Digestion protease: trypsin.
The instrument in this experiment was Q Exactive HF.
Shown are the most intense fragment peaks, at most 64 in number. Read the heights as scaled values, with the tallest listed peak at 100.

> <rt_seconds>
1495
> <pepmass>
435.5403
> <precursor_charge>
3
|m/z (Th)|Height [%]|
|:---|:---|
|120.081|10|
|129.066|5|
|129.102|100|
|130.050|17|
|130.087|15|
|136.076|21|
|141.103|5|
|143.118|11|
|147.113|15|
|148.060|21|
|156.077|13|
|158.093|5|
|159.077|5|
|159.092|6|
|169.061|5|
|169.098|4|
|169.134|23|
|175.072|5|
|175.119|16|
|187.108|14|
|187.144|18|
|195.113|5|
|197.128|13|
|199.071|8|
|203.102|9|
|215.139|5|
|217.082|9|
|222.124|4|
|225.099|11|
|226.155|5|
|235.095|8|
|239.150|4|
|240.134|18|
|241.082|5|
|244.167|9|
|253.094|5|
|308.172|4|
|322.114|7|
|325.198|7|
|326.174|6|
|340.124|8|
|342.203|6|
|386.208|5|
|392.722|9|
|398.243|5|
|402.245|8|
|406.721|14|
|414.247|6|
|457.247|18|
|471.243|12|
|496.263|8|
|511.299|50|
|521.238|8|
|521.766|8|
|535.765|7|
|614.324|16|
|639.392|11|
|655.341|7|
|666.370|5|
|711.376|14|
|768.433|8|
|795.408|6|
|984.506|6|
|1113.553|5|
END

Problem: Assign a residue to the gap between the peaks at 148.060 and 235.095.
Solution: The peaks are 87.035 apart, matching serine (S) with residue mass 87.032.

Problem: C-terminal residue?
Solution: It is glutamate (E).

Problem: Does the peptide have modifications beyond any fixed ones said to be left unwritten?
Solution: None to report.

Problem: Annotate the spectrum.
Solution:
- 148.060: y1+
- 130.050: y1-H2O+
- 406.721: b7++
- 471.243: b8++
- 217.082: y2-H2O+
- 496.263: b4-NH3+
- 235.095: y2+
- 535.765: b9++
- 795.408: b7-NH3+
- 342.203: b6++
- 666.370: b6-NH3+

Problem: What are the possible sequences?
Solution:
1. RRAELGEEESE: confident